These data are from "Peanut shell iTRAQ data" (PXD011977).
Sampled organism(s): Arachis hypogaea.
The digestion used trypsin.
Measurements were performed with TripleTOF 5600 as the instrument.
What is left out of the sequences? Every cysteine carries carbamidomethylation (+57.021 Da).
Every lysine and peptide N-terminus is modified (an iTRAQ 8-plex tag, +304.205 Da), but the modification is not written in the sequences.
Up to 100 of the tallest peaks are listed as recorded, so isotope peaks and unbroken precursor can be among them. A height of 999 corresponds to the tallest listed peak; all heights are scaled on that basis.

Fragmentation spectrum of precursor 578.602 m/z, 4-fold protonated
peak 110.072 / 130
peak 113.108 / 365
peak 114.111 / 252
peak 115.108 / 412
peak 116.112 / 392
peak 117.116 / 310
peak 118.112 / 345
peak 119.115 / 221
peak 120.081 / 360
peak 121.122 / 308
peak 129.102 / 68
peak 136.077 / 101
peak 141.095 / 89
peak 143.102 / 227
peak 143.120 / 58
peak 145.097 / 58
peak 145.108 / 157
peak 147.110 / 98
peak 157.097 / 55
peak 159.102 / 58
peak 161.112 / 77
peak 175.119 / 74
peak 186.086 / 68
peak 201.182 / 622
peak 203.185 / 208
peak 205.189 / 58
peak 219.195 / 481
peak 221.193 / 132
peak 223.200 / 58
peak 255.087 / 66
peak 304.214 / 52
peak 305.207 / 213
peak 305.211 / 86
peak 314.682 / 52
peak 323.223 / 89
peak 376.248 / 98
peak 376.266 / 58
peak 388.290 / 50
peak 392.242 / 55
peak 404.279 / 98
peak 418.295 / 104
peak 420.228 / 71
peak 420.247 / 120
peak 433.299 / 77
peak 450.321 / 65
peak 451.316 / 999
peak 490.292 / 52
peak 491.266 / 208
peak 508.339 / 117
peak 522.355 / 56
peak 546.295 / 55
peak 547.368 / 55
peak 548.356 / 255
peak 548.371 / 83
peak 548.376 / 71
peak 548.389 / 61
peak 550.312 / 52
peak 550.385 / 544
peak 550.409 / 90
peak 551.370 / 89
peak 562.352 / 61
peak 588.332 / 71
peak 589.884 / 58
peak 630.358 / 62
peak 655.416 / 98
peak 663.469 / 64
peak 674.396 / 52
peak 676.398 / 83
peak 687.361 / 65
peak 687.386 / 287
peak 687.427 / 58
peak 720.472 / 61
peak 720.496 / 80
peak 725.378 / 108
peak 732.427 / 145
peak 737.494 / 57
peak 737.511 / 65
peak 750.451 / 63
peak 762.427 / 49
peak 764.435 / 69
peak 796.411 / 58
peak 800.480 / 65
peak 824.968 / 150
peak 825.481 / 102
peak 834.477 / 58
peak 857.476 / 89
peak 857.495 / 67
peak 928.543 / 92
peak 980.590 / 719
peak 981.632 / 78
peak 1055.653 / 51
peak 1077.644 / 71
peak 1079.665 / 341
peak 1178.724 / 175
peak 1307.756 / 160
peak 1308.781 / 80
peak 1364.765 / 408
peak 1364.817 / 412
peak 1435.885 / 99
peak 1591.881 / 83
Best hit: KQDVVEGVQGIVK
Posterior probability: 0.99
Mods: only the fixed ones | Intensity explained: 44% | Backbone bonds with an ion: 11 of 12 | Measured neutral mass: 2310.379 Da | Order not shown by the fragments: Q2-D3
Peak labels: 451.316 = y1 | 550.385 = y2 | 663.469 = y3 | 720.496 = y4 | 737.511 = b1 | 980.590 = b3 | 1079.665 = b4 | 1178.724 = b5 | 1307.756 = b6 | 1364.817 = b7 | 732.427 = b8++ | 824.968 = b10++ | 674.396 = b7-NH3++ | 305.211 = intact tag | 113.108 = tag reporter | 114.111 = tag reporter | 115.108 = tag reporter | 116.112 = tag reporter | 117.116 = tag reporter | 118.112 = tag reporter | 119.115 = tag reporter | 121.122 = tag reporter